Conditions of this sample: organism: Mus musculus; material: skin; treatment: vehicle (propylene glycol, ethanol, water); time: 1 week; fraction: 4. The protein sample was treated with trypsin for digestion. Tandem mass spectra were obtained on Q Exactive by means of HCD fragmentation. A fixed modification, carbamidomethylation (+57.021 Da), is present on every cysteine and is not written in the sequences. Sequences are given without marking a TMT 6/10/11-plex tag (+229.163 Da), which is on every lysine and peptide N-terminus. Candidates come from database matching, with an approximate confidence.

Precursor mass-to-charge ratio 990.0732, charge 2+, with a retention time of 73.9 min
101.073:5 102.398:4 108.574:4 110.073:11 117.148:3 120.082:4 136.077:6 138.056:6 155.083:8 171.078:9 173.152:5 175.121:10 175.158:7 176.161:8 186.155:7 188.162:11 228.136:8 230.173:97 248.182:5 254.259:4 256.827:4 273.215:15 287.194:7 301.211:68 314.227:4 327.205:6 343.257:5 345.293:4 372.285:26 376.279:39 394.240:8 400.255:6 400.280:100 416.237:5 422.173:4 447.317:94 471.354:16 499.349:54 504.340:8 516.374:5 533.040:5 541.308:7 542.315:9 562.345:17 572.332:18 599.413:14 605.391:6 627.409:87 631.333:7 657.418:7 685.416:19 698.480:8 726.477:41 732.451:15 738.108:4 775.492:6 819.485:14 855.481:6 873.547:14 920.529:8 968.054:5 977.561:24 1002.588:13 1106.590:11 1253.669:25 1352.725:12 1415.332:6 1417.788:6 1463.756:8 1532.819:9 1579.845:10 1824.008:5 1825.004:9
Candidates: {"AVVQVFEGTSGIDAK": "very high, 99%"}
Formula: C83[13C]8H149N19[15N]2O27; Monoisotopic mass: 1978.1141 Da; Error: +9.0 ppm; Share of listed intensity explained: 75%; Backbone bonds with an ion: 13 of 14; From protein: V-type proton ATPase subunit B, brain isoform (Atp6v1b2, P62814); Protein positions: 94-108; Precursor neutral mass: 1978.132 Da
Peak labels:
m/z 376.279: y1 +K
m/z 447.317: y2 +A
m/z 562.345: y3 +D
m/z 732.451: y5 +GI
m/z 819.485: y6 +S
m/z 920.529: y7 +T
m/z 977.561: y8 +G
m/z 1106.590: y9 +E
m/z 1253.669: y10 +F
m/z 1352.725: y11 +V
m/z 301.211: b1 +A
m/z 400.280: b2 +V
m/z 499.349: b3 +V
m/z 627.409: b4 +Q
m/z 726.477: b5 +V
m/z 873.547: b6 +F
m/z 1002.588: b7 +E
m/z 1417.788: b12
m/z 1532.819: b13 +D
m/z 657.418: y4-H2O
m/z 1463.756: y12-NH3
m/z 273.215: a1
m/z 372.285: a2
m/z 471.354: a3
m/z 599.413: a4
m/z 698.480: a5
m/z 228.136: internal-VQ
m/z 327.205: internal-VVQ
m/z 101.073: Q immonium
m/z 120.082: F immonium
m/z 230.173: intact tag